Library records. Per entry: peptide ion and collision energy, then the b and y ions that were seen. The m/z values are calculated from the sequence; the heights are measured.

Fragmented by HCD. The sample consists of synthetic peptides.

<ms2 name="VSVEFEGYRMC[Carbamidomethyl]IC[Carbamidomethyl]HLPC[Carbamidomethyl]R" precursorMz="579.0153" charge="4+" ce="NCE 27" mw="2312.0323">
<MZ>175.119 187.108 341.676 415.219 421.692 432.202 478.234 541.577 545.286 584.591 633.614 676.628 682.345 701.820 709.651 738.662 783.351 811.862 842.376 876.383 949.918 1014.439</MZ>
<rel_int>4.8 55.5 3.9 1.2 4.4 34.0 0.9 5.5 12.8 5.4 37.0 65.6 10.8 1.5 93.5 100.0 1.9 21.3 3.9 20.2 26.4 21.5</rel_int>
<annotation>"y1" "b2" "y5++" "b4" "y6++" "y3" "y7++" "y12+++" "y4" "y13+++" "y14+++" "y15+++" "y5" "y10++" "y16+++" "y17+++" "y11++" "y12++" "y6" "y13++" "y14++" "y15++"</annotation>
</ms2>

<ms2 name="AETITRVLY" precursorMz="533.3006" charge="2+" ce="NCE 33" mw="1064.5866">
<MZ>182.081 201.087 295.165 302.135 336.687 386.222 550.335 651.382 672.367 764.466 771.436 865.514 884.520 994.557</MZ>
<rel_int>26.0 45.4 10.3 14.3 3.8 0.7 9.1 72.9 15.9 36.5 18.3 100.0 14.1 2.8</rel_int>
<annotation>"y1" "b2" "y2" "b3" "b6++" "b7++" "y4" "y5" "b6" "y6" "b7" "y7" "b8" "y8"</annotation>
</ms2>

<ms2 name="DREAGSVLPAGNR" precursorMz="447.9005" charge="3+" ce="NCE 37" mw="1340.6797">
<MZ>175.119 257.640 272.135 289.162 346.183 401.178 417.220 472.215 514.273 529.237 616.269 627.357 715.337 828.421</MZ>
<rel_int>30.5 24.7 5.4 0.8 14.3 1.8 34.5 2.4 100.0 4.6 40.2 4.4 34.9 3.5</rel_int>
<annotation>"y1" "y5++" "b2" "y2" "y3" "b3" "y4" "b4" "y5" "b5" "b6" "y6" "b7" "b8"</annotation>
</ms2>

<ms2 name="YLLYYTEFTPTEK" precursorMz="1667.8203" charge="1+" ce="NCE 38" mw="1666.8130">
<MZ>147.113 276.155 277.155 377.203 390.239 474.256 553.302 575.304</MZ>
<rel_int>7.5 11.6 100.0 13.6 31.3 39.5 2.7 7.6</rel_int>
<annotation>"y1" "y2" "b2" "y3" "b3" "y4" "b4" "y5"</annotation>
</ms2>

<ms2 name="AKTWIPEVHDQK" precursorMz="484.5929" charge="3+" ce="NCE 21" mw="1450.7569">
<MZ>147.113 200.139 264.132 275.171 300.679 301.187 313.666 349.205 390.198 413.727 426.714 483.256 487.266 527.257 531.790 576.296 589.304 600.350 626.326 626.820 653.333 690.867 755.368 826.446 852.421 925.514 965.505</MZ>
<rel_int>3.7 48.1 5.5 39.3 1.3 8.9 19.2 0.9 6.2 2.5 49.8 15.0 8.8 12.0 3.8 17.1 75.1 19.0 8.8 100.0 4.1 0.8 3.8 9.9 60.8 2.4 7.6</rel_int>
<annotation>"y1" "b2" "y4++" "y2" "b5++" "b3" "y5++" "b6++" "y3" "b7++" "y7++" "y8++" "b4" "y4" "b9++" "y9++" "b10++" "b5" "y5" "y10++" "b11++" "y11++" "y6" "b7" "y7" "b8" "y8"</annotation>
</ms2>

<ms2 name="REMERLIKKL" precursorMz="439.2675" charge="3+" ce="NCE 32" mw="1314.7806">
<MZ>132.102 260.197 286.151 351.671 408.213 417.191 464.755 528.803 546.234 592.850</MZ>
<rel_int>30.6 12.4 5.1 16.6 7.1 5.7 18.0 100.0 6.3 41.9</rel_int>
<annotation>"y1" "y2" "b2" "b5++" "b6++" "b3" "b7++" "b8++" "b4" "b9++"</annotation>
</ms2>

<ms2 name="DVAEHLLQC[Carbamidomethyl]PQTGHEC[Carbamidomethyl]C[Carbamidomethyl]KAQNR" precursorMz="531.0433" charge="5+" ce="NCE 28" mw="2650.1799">
<MZ>175.119 215.103 488.258 529.237 582.580 601.761 625.267 630.272 662.961 680.796 725.343 778.409 793.352</MZ>
<rel_int>10.1 33.2 14.1 100.0 24.9 21.3 11.5 23.4 10.5 46.2 12.1 11.6 61.3</rel_int>
<annotation>"y1" "b2" "y4" "y13+++" "y14+++" "y9++" "y15+++" "y10++" "y16+++" "y11++" "b13++" "b7" "y13++"</annotation>
</ms2>

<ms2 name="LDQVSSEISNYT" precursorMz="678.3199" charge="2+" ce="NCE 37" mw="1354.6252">
<MZ>120.066 229.118 283.129 357.177 456.245 543.277 630.309 759.352</MZ>
<rel_int>25.4 35.8 41.4 100.0 21.2 9.1 3.6 13.5</rel_int>
<annotation>"y1" "b2" "y2" "b3" "b4" "b5" "b6" "b7"</annotation>
</ms2>

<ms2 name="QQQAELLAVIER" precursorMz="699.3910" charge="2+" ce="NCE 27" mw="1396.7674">
<MZ>175.119 257.124 304.162 385.183 417.246 456.220 516.314 571.332 585.263 587.351 635.362 698.347 700.435 811.431 813.519 882.468 942.562 981.536 1013.599 1141.658 1269.716</MZ>
<rel_int>14.2 45.9 20.3 13.0 54.7 5.2 42.4 3.9 4.6 100.0 1.9 3.9 100.0 2.4 94.7 2.5 86.4 1.6 79.4 73.6 0.8</rel_int>
<annotation>"y1" "b2" "y2" "b3" "y3" "b4" "y4" "y10++" "b5" "y5" "y11++" "b6" "y6" "b7" "y7" "b8" "y8" "b9" "y9" "y10" "y11"</annotation>
</ms2>

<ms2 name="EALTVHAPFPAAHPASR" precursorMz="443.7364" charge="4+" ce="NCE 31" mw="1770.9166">
<MZ>175.119 201.087 215.624 237.130 269.480 284.154 319.672 333.188 350.854 355.191 403.717 410.222 420.220 430.241 453.242 477.251 486.925 524.620 525.778 548.299 561.296 567.300 629.826 638.337 709.374 806.427 1050.548</MZ>
<rel_int>5.2 3.7 10.6 5.8 7.9 11.1 4.7 4.3 2.3 11.8 100.0 3.7 36.4 70.5 4.8 11.1 16.8 6.4 22.0 2.9 16.7 16.8 6.6 13.8 10.0 22.1 5.4</rel_int>
<annotation>"y1" "b2" "y4++" "y7+++" "y8+++" "y5++" "y6++" "y3" "y10+++" "y7++" "y8++" "b8++" "y12+++" "y4" "y13+++" "y9++" "y14+++" "y15+++" "y10++" "y16+++" "y11++" "y5" "y12++" "y6" "y7" "y8" "y10"</annotation>
</ms2>